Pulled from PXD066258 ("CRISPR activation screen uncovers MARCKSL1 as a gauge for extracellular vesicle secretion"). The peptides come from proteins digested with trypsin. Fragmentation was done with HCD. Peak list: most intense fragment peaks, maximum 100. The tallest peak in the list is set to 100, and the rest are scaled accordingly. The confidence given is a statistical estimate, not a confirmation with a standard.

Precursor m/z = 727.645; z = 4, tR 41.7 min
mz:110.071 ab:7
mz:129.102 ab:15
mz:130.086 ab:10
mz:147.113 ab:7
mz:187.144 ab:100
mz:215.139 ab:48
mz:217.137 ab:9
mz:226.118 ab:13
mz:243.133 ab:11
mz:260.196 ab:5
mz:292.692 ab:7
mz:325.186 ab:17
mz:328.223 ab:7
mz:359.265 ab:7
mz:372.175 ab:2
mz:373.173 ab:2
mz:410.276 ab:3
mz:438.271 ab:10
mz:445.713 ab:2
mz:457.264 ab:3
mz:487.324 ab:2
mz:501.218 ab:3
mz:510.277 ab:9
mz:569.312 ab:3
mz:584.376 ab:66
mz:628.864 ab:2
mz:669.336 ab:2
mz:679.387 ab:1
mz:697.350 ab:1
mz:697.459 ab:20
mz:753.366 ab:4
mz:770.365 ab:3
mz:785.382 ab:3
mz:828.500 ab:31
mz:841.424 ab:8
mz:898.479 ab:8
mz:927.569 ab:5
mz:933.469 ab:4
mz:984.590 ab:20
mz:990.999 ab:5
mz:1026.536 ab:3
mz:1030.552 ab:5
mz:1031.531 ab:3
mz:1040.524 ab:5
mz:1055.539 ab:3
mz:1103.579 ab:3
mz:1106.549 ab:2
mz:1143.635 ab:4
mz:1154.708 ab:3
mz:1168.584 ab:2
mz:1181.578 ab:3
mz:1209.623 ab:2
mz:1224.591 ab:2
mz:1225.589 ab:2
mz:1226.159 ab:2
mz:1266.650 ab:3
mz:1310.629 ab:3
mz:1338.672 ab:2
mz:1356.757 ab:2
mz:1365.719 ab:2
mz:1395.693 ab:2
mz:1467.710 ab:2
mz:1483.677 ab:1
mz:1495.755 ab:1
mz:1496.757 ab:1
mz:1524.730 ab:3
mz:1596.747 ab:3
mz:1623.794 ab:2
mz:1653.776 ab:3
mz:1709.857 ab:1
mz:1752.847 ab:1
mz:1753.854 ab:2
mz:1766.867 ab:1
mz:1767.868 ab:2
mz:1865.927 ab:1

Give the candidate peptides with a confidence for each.
TLLEEEYFREKLSDGIGVMLPQVLK (99%)

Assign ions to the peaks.
187.144,a2
584.376,y5
215.139,b2
828.500,y7
984.590,y9
697.459,y6
325.186,int(PQV)
129.102,y1-H2O
226.118,int(PQ)
243.133,int(LE)
130.086,y1-NH3
438.271,int(LPQV)
898.479,y23^3
292.692,y5^2
147.113,y1
359.265,y3
328.223,b3
260.196,y2
990.999,b17^2
927.569,y8
1040.524,b18^2
457.264,b4
1181.578,b9
1031.531,b18-H2O^2
1310.629,b10
501.218,int(LEEE)
372.175,int(LEE)
373.173,int(LSDG)
1226.159,y21^2
487.324,y4
1356.757,y13
1753.854,b14

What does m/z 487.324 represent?
m/z 487.324: y4, the last 4 residues (QVLK), charge 1+.